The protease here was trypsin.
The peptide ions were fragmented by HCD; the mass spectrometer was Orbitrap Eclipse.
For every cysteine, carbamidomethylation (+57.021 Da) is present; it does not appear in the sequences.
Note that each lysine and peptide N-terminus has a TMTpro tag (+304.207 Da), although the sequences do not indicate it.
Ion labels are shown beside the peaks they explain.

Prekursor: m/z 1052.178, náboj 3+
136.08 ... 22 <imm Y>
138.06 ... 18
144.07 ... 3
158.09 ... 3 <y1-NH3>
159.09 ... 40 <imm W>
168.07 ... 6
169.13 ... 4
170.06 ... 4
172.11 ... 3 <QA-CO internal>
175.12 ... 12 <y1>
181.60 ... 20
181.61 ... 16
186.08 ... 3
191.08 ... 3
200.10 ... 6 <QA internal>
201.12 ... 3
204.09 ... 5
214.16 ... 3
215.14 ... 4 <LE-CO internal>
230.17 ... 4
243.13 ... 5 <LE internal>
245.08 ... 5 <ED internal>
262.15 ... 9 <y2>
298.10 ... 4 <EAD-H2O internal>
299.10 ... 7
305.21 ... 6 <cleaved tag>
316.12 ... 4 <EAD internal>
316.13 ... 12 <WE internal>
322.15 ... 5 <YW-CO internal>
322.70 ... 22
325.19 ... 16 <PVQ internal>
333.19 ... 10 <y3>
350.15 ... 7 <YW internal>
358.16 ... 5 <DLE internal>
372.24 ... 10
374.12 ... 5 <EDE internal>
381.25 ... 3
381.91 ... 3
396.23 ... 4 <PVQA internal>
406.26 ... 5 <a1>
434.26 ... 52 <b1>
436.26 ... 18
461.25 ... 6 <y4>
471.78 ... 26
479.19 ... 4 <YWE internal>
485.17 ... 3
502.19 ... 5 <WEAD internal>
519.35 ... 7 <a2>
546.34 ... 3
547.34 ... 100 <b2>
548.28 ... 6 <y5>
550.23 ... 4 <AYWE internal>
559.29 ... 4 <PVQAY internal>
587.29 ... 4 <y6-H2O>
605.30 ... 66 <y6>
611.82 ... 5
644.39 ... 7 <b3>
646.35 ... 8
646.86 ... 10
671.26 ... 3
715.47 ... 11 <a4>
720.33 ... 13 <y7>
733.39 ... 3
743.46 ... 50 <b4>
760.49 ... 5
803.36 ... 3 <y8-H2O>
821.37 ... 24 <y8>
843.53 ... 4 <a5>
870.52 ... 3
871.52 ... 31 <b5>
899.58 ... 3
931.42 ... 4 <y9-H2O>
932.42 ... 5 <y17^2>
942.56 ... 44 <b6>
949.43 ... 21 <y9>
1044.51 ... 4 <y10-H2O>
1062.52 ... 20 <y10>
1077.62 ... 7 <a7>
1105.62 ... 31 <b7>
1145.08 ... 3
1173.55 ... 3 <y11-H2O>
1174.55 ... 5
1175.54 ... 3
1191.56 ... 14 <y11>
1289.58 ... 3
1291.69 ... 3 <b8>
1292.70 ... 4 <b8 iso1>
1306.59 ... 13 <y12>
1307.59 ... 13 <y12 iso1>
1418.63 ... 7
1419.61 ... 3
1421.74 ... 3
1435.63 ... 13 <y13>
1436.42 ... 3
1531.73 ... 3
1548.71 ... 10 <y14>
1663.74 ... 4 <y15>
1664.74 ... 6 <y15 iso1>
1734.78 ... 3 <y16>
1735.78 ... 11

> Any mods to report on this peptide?
None to report.

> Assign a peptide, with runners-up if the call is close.
1. ELPVQAYWEADLEDELQTDGSQASR: confident, 99%

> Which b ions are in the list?
b1, b2, b3, b4, b5, b6, b7 and b8.